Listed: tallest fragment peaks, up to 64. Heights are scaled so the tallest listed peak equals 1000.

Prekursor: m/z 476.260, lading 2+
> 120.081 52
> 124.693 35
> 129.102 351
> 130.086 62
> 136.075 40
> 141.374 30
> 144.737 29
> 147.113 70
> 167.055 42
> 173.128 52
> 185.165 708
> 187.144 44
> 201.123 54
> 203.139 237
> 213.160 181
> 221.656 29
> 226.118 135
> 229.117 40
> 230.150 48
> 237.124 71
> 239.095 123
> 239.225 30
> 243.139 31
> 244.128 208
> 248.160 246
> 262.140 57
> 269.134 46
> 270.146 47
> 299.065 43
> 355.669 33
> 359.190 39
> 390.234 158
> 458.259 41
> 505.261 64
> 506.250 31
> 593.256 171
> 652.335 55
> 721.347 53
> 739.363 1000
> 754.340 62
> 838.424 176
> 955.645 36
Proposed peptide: IVSFDKDK (99%)
Elemental formula: C43H70N10O14
Monoisotopic mass: 950.5073 Da
Intensity explained: 63%
Bonds covered: 7 of 7
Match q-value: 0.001
Order not shown by the fragments: none
Ions assigned: 739.363 [y6]; 185.165 [a2]; 129.102 [y1-H2O]; 244.128 [y2-H2O]; 213.160 [b2]; 838.424 [y7]; 390.234 [y3]; 147.113 [y1]; 505.261 [y4]; 130.086 [y1-NH3]; 262.140 [y2]; 652.335 [y5]; 721.347 [y6-H2O]; 120.081 [F immonium]

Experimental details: Sample species: Clostridioides difficile 630. Experimental condition: strain: 630Δerm; genotype: wild type; material: cells; medium: brain heart infusion; treatment: none (control, before nisin); time: 0 min; extract: membrane fraction; method: Q Exactive, top10 DDA. The proteins underwent trypsin digestion. Dissociation method: HCD.